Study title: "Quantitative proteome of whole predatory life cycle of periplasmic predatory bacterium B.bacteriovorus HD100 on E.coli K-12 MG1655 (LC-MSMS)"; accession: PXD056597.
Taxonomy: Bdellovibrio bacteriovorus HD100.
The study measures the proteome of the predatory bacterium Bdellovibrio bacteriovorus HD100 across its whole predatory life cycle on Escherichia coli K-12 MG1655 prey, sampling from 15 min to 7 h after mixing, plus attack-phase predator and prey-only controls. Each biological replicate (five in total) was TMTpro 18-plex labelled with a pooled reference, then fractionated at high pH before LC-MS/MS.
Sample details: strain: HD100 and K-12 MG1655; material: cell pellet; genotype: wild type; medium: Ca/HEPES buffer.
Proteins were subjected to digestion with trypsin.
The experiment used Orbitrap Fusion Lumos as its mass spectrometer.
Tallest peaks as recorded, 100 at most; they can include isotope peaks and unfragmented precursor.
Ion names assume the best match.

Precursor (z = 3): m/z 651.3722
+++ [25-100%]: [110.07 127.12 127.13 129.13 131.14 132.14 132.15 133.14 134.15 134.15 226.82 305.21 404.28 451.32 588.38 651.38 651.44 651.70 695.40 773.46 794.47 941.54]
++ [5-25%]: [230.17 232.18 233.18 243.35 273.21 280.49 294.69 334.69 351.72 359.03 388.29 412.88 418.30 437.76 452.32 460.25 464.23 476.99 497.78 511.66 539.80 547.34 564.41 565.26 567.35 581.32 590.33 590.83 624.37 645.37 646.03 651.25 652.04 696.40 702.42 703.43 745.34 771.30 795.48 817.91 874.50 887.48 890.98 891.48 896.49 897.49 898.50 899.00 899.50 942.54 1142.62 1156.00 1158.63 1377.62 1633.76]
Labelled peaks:
ion	m/z
y1	451.32
y2	588.38
y2^2+	294.69
y3	702.42
y3^2+	351.72
y4	773.46
y5	874.50
y5^2+	437.76
y7	1158.63
b1	404.28
b2	567.35
b3	624.37
b4	695.40
b5	794.47
b6	941.54
b7^2+	539.80
b8^2+	590.33
y6-17^2+	497.78
b8-18^2+	581.32
precursor-18^3+	645.37
precursor^3+	651.38
imm(H)	110.07
intact tag	305.21
tag reporter	127.12
tag reporter	127.13
tag reporter	129.13
tag reporter	131.14
tag reporter	132.14
tag reporter	132.15
tag reporter	133.14
tag reporter	134.15
tag reporter	134.15
y1 13C	452.32
b8^2+ 13C	590.83
b4 13C	696.40
y3 13C	703.43
b5 13C	795.48
b6 13C	942.54
Assignment: [TMTpro]-VYGAVFHTANHK[TMTpro]
Match probability: 0.99
Also possible: nothing close
Chemical formula: C78[13C]14H140N20[15N]4O22; Precursor error: +1.2 ppm; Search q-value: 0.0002; From protein: Putative regulatory protein (Bd2879, Q6MJA2); Species: Bdellovibrio bacteriovorus